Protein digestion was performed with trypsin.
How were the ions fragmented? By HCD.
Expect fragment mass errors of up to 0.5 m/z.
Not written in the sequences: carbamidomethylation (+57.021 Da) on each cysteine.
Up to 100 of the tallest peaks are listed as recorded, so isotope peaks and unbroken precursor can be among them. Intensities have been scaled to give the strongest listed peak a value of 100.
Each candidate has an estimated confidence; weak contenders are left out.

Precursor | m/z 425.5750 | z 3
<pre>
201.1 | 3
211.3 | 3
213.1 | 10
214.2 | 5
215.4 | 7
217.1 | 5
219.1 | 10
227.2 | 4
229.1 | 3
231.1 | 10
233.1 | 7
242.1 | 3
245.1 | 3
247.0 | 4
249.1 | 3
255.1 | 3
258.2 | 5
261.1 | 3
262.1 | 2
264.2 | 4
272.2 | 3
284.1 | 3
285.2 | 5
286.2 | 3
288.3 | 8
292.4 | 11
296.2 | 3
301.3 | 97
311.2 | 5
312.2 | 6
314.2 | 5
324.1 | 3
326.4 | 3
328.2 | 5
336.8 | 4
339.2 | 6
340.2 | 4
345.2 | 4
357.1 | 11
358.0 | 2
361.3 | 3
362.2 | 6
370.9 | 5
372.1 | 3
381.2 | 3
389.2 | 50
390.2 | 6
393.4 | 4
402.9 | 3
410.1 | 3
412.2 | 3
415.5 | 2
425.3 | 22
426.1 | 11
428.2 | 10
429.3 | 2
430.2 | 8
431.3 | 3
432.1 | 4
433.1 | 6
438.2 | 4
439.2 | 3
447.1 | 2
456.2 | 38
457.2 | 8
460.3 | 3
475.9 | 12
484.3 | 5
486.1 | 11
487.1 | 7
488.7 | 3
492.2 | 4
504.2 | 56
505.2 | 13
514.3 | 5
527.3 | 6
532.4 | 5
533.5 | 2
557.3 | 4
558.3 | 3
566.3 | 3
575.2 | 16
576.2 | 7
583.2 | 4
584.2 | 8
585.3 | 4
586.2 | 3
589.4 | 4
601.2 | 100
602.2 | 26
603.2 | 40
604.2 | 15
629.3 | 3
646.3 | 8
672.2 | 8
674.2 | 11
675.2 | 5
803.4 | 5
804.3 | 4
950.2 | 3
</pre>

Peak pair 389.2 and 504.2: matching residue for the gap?
The spacing comes out at 115.0. That corresponds to aspartate (D), residue mass 115.0.

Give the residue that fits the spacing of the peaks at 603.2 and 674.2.
The match is alanine (A): gap 71.0, residue mass 71.0.

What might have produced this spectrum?
KLDVFAPDTLR - very strong, 99%

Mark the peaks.
601.2 = y(5), 301.3 = y(5)^2, 504.2 = y(4), 389.2 = y(3), 603.2 = b(5), 456.2 = b(4), 602.2 = y(5) iso1, 604.2 = b(5) iso1, 505.2 = y(4) iso1, 674.2 = b(6), 357.1 = b(3), 486.1 = y(4)-18, 428.2 = a(4), 457.2 = b(4) iso1, 672.2 = y(6), 390.2 = y(3) iso1, 675.2 = b(6) iso1, 438.2 = b(4)-18, 242.1 = b(2), 358.0 = b(3) iso1

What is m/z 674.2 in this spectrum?
For m/z 674.2, the assignment is b(6): the first 6 residues (KLDVFA), charge 1+.

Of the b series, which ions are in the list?
b2, b3, b4, b5 and b6.